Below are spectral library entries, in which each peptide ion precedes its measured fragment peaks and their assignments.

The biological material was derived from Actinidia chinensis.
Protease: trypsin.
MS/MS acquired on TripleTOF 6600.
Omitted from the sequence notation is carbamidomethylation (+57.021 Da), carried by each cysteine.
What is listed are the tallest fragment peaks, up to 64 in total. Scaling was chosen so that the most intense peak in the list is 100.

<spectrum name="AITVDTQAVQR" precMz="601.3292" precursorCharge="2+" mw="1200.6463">
<mz>136.077 173.125 186.123 201.123 209.101 244.166 268.174 286.181 339.228 358.263 367.237 453.728 473.290 496.887 509.765 515.078 519.730 563.393 590.974 592.831 661.323 690.334 697.354 697.395 702.369 703.387 800.402 817.406 818.424 899.476 904.446 917.433 917.492 975.444 975.491 984.499 990.326 1001.507 1017.519 1018.535 1216.586 1347.591 1395.619</mz>
<ab>27 27 20 20 13 13 20 20 13 13 27 13 23 13 27 13 13 13 13 33 13 13 7 7 13 20 13 53 43 13 13 13 53 13 27 27 13 27 20 100 6 6 6</ab>
<assignment>"" "" "" "" "" "" "" "b3" "" "" "b4-18" "" "y4" "" "" "" "" "" "" "" "" "" "" "" "y6" "" "b8" "y7" "" "b9" "" "" "" "" "" "" "" "" "y9" "" "" "" ""</assignment>
</spectrum>
Estimated confidence: very strong

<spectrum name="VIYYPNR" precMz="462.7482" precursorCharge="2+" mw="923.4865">
<mz>124.112 129.105 136.077 169.134 173.124 175.123 185.165 186.162 213.160 217.136 245.129 279.128 299.139 316.797 318.789 376.232 386.214 408.758 417.041 444.737 444.929 446.123 454.239 519.653 539.296 549.276 552.266 587.336 621.334 637.325 662.295 663.301 680.325 692.314 695.304 710.107 712.341 808.860 811.365 825.433</mz>
<ab>2 3 2 4 2 2 23 2 10 14 3 3 3 8 5 3 14 3 3 3 6 4 3 2 3 9 3 2 2 2 3 4 27 2 3 2 100 2 21 4</ab>
<assignment>"" "" "imm(Y)" "" "" "" "a2" "" "b2" "" "" "" "" "" "" "" "y3" "" "" "" "" "" "prec-17^2+" "" "" "y4" "" "" "" "" "" "" "" "" "" "" "y5" "" "" "y6"</assignment>
</spectrum>
Estimated confidence: very strong